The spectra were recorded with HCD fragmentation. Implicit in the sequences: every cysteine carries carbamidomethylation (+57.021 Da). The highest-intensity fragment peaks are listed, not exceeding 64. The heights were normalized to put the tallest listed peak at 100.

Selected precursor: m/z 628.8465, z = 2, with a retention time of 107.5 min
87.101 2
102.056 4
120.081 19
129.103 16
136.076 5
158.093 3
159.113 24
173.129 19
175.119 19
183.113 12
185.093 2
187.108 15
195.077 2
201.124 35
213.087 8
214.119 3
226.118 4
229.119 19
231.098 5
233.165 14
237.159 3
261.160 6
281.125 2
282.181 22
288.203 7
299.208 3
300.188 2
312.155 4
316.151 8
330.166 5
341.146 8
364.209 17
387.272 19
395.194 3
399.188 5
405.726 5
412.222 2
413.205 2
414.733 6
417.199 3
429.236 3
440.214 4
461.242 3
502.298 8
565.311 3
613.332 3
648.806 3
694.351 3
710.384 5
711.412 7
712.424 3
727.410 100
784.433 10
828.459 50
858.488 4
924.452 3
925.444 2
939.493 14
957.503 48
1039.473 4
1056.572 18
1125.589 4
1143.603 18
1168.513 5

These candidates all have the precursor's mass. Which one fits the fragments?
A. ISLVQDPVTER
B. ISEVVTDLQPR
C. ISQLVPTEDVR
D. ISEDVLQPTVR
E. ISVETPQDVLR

E, i.e. ISVETPQDVLR.

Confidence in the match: 0.99
Peak identities:
y1: 175.12
y2: 288.20
y3: 387.27
y4: 502.30
y6: 727.41
y6++: 364.21
y7: 828.46
y7++: 414.73
y8: 957.50
y9: 1056.57
y10: 1143.60
b2: 201.12
b4: 429.24
y1-NH3: 158.09
y5-NH3: 613.33
y6-NH3: 710.38
y7-H2O++: 405.73
y8-H2O: 939.49
y10-H2O: 1125.59
b2-H2O: 183.11
b3-H2O: 282.18
a2: 173.13
SV-CO internal: 159.11
SV internal: 187.11
ET-H2O internal: 213.09
PQ internal: 226.12
VE internal: 229.12
ET internal: 231.10
VET-H2O internal: 312.16
SVE internal: 316.15
VET internal: 330.17
PQD internal: 341.15
SVET internal: 417.20
PQDV internal: 440.21
imm E: 102.06